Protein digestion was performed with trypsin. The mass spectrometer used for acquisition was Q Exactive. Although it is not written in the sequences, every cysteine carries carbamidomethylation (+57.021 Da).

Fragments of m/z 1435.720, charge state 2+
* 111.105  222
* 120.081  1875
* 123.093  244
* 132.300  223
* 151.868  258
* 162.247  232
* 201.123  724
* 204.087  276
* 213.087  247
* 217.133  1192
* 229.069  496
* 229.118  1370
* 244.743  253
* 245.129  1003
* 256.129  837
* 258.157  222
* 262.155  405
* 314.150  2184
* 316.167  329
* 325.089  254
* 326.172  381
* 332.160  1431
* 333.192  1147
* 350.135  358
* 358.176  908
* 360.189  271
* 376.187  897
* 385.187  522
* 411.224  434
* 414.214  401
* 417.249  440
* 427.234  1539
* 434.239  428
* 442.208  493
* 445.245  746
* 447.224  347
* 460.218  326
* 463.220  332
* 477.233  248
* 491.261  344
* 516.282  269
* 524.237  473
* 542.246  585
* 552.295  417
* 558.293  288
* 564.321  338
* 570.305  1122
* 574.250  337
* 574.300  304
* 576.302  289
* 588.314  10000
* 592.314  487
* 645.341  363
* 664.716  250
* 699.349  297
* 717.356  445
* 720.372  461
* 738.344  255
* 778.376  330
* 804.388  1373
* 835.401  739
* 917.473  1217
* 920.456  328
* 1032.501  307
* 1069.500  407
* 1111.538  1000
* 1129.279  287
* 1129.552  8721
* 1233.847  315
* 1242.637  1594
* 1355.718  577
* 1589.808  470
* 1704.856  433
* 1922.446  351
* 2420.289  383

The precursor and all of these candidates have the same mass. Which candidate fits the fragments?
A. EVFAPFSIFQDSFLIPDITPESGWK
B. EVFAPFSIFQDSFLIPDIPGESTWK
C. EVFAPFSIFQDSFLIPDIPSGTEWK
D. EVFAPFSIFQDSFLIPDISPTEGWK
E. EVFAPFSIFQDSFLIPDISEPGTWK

E, EVFAPFSIFQDSFLIPDISEPGTWK.

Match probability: 99%
Peak labels: 333.19: y_2; 434.24: y_3; 491.26: y_4; 588.31: y_5; 717.36: y_6; 804.39: y_7; 917.47: y_8; 1032.50: y_9; 1129.55: y_10; 1242.64: y_11; 1355.72: y_12; 1589.81: y_14; 1704.86: y_15; 229.12: b_2; 376.19: b_3; 447.22: b_4; 778.38: b_7; 316.17: y_2-NH3; 570.31: y_5-H2O; 699.35: y_6-H2O; 1111.54: y_10-H2O; 358.18: b_3-H2O; 201.12: a_2; 213.09: int. PD; 217.13: int. PF-CO; 245.13: int. PF; 256.13: int. PGT; 314.15: int. PFS-H2O; 326.17: int. IPD; 332.16: int. PFS; 350.14: int. DSF; 442.21: int. PGTW; 445.25: int. PFSI; 463.22: int. DSFL; 542.25: int. PDISE; 592.31: int. PFSIF; 720.37: int. PFSIFQ; 120.08: F immonium